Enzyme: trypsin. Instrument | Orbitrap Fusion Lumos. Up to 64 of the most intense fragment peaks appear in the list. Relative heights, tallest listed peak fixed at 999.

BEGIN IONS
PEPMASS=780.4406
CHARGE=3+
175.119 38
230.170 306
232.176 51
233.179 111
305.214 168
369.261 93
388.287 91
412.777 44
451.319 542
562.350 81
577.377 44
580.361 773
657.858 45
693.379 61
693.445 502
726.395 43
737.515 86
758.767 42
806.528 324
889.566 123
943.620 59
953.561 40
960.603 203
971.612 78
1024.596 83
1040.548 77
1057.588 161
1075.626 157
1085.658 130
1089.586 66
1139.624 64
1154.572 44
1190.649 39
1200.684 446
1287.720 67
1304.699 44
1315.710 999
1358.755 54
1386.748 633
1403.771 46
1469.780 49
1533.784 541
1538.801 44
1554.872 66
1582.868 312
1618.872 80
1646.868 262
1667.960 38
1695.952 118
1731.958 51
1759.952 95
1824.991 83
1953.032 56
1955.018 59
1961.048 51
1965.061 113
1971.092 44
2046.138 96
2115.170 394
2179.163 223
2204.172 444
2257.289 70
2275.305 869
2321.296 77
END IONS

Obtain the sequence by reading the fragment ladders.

The precursor m/z of 780.4406 at charge 3+ translates to a neutral mass of 2338.300 Da.

y ladder, starting at 19.018 for water plus a proton, read from the C-terminus:
y1 451.319: +432.301 = K(+304.21)
y2 580.361: +129.042 = E
y3 693.445: +113.084 = L/I
y4 806.528: +113.083 = L/I
y5 953.561: +147.033 = M(+15.99)
y6 1024.596: +71.035 = A
y7 1139.624: +115.028 = D
Whole peptide (MH+) minus the last y ion: 1199.68 = residues not identified by this step

b series read N-terminus first; origin at a proton (1.007):
b1 737.515: +736.508 = K(+304.21) with the terminal +304.21
b3 971.612: +234.097 = a mass that would fit A + Y, or F + S, or H + P
b4 1085.658: +114.046 = N
b5 1200.684: +115.026 = D
b6 1315.710: +115.026 = D
b7 1386.748: +71.038 = A
b8 1533.784: +147.036 = M(+15.99)
b9 1646.868: +113.084 = L/I
b10 1759.952: +113.084 = L/I
Subtract the last b ion from the whole peptide (MH+, less water): 561.34 = a mass that would fit E + K(+304.21)

What the steps support is [TMTpro]-K[TMTpro][234.097]NDDAM[Oxidation]LLEK[TMTpro]; they leave the rest open. L is written for L/I.

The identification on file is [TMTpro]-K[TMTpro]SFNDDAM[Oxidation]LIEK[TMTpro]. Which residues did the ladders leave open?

SF accounts for the 234.097 gap (calc. 234.100).
Its calculated mass is 2338.302 Da, and the precursor gives 2338.300.

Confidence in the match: very strong
Interpreted peaks: 451.32 y1; 580.36 y2; 693.45 y3; 806.53 y4; 953.56 y5; 1024.60 y6; 1139.62 y7; 737.52 b1; 369.26 b1(2+); 412.78 b2(2+); 971.61 b3; 1085.66 b4; 1200.68 b5; 1315.71 b6; 1386.75 b7; 1533.78 b8; 1646.87 b9; 1759.95 b10; 562.35 y2-H2O; 889.57 y5-CH4SO; 960.60 y6-CH4SO; 1075.63 y7-CH4SO; 1190.65 y8-CH4SO; 1304.70 y9-CH4SO; 1538.80 y11-CH4SO; 1469.78 b8-CH4SO; 1582.87 b9-CH4SO; 1695.95 b10-CH4SO; 1824.99 b11-CH4SO; 943.62 a3; 1287.72 a6; 1358.76 a7; 1618.87 a9; 1731.96 a10; 305.21 cleaved tag